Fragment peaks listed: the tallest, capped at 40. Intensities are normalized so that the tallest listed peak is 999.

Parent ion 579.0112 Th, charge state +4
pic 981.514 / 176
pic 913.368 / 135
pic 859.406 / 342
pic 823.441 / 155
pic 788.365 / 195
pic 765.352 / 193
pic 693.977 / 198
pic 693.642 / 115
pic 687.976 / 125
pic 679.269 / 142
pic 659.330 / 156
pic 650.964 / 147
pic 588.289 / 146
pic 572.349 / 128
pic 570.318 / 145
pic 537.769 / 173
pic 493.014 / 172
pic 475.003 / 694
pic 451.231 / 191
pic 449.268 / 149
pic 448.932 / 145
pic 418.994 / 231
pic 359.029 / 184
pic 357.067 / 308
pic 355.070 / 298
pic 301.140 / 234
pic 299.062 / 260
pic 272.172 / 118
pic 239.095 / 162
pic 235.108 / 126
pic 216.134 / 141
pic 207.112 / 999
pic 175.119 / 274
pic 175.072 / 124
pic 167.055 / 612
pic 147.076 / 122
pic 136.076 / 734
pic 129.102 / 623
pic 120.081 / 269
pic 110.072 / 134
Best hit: SFEDRYDYYSKAEAHFER [0.99]
Formula: C104H141N27O34
Calculated monoisotopic mass: 2312.0134 Da
Error: +1.0 ppm
Explained intensity: 42%
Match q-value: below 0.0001
Species: Homo sapiens
Precursor neutral mass: 2312.016 Da
Order taken from the database: S1-F2, E3-D7, S10-K11, F16-E17
Interpreted peaks: y1 (175.119) | y3 (451.231) | y4 (588.289) | y5 (659.330) | y6 (788.365) | y7 (859.406) | y9^2 (537.769) | y16^3 (693.642) | b2 (235.108) | b7 (913.368) | a2 (207.112) | Imm-H (110.072) | Imm-F (120.081) | Imm-Y (136.076) | y16^3 iso1 (693.977)

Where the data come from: The sample derives from Homo sapiens. Conditions of this sample: treatment: untreated. Cleavage enzyme: trypsin. The instrument in this experiment was Orbitrap Exploris 240; ions were fragmented by HCD.